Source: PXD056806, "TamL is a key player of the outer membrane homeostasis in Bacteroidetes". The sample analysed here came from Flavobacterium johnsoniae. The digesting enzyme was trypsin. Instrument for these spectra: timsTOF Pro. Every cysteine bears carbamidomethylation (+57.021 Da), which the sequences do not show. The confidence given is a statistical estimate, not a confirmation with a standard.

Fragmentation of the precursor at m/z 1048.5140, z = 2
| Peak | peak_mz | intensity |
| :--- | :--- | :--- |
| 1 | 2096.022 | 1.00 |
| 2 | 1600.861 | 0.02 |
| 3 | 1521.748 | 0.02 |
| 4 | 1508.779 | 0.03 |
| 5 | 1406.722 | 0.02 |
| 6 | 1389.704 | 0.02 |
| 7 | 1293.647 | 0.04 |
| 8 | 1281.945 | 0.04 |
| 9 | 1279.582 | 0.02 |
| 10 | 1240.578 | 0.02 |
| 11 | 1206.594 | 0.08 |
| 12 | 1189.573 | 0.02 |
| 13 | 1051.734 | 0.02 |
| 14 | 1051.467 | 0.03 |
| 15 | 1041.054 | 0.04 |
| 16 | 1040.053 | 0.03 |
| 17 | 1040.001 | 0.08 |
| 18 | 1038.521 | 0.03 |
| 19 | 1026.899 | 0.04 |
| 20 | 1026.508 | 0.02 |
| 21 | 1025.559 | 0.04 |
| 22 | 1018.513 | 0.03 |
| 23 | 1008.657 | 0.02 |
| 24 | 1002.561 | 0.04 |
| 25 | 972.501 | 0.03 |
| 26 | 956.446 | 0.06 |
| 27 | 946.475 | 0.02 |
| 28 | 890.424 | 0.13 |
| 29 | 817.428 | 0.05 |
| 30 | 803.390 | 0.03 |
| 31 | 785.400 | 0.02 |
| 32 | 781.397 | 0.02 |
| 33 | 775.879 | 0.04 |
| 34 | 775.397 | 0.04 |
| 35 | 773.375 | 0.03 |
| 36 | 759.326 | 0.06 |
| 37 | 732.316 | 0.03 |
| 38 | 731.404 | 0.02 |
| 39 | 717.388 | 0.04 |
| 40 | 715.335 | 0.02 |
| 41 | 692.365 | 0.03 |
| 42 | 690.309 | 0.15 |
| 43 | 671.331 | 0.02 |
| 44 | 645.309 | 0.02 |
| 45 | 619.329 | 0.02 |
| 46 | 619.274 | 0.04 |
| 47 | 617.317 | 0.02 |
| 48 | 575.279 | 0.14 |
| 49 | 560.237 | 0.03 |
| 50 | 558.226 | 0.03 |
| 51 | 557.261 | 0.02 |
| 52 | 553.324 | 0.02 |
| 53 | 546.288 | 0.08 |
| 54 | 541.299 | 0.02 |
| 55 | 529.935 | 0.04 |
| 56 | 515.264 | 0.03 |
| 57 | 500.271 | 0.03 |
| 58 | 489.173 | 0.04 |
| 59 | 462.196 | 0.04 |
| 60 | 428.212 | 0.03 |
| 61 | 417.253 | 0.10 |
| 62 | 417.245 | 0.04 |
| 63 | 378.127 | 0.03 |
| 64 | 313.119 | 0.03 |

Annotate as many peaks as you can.
internal DFD (378.127) | y4 (417.245) | b4 (428.212) | internal AQDF (462.196) | y5 (546.288) | b5-H2O (557.261) | b5 (575.279) | y6 (617.317) | b6 (690.309) | a7 (775.397) | b7 (803.390) | y8 (817.428) | b8 (890.424) | y9 (946.475) | y17(2+) (956.446) | parent-NH3(2+) (1040.001) | y11-NH3 (1189.573) | y11 (1206.594) | b11 (1279.582) | y12 (1293.647) | y13-NH3 (1389.704) | y13 (1406.722) | y14 (1521.748) | parent (2096.022)

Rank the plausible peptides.
LAQDFDLSPYETVAENVGK
Match probability: 0.99